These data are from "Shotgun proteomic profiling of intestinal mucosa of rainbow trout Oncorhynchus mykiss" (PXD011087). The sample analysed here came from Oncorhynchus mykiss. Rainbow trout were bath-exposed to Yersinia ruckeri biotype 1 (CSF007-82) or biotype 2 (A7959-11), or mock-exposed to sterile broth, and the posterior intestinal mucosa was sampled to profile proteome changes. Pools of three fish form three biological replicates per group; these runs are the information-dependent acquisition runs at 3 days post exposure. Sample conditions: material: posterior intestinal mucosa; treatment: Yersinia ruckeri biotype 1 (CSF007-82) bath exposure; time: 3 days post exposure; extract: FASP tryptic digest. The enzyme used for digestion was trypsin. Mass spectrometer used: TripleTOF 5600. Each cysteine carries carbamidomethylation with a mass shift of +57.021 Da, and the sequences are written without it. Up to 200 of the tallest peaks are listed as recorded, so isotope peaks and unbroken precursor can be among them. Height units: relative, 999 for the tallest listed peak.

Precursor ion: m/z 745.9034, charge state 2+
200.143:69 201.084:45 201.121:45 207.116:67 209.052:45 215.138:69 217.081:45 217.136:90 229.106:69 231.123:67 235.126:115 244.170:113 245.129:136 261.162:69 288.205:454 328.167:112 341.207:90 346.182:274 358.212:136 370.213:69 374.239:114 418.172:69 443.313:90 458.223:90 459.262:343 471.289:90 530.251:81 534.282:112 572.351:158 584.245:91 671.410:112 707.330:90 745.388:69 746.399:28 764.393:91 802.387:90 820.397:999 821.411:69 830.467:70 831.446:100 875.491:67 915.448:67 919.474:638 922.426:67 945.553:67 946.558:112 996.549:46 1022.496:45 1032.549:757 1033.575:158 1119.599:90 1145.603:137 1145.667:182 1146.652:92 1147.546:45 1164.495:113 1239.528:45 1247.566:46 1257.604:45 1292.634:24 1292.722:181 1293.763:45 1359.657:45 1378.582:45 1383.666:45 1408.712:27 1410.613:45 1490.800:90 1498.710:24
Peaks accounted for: 288.205 [y2 +LR], 534.282 [y4 +MD], 820.397 [y7 +GTQ], 919.474 [y8 +V], 1032.549 [y9 +L], 1292.722 [y11 +FL], 346.182 [b3 +TPF], 459.262 [b4 +L], 572.351 [b5 +L], 671.410 [b6 +V], 802.387 [y7-H2O], 328.167 [b3-H2O], 217.136 [int(PF-CO)], 245.129 [int(PF)], 261.162 [int(FL)], 358.212 [int(PFL)]
Proposed sequence: TPFLLVGTQMDLR
Match confidence: 0.99
Elemental formula: C67H111N17O19S; Monoisotopic mass: 1489.7963 Da; Mass error: -2.7 ppm; Intensity explained: 55%; Bonds covered: 7 of 12; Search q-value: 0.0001; Observed mass: 1489.792 Da